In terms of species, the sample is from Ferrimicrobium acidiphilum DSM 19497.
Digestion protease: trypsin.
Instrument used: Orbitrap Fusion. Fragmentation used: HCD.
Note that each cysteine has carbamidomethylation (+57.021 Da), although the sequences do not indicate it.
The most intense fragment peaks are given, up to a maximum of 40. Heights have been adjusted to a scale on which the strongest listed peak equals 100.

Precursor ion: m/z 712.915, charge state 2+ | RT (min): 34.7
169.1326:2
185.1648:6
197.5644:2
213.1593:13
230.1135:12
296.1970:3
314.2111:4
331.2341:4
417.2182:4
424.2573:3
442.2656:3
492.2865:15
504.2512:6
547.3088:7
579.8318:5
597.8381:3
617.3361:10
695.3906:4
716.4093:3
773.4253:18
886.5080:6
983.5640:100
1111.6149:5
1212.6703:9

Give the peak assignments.
y4 = 417.2182; y5 = 504.2512; y6 = 617.3361; y7 = 716.4093; y8 = 773.4253; y9 = 886.5080; y10 = 983.5640; y10 2+ = 492.2865; y11 = 1111.6149; y12 = 1212.6703; b2 = 213.1593; b3 = 314.2111; b4 = 442.2656; y11-H2O 2+ = 547.3088; y12-H2O 2+ = 597.8381; b3-H2O = 296.1970; b4-H2O = 424.2573; a2 = 185.1648; internal TQ = 230.1135

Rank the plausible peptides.
* VLTQPIGVLSGGQR (0.99)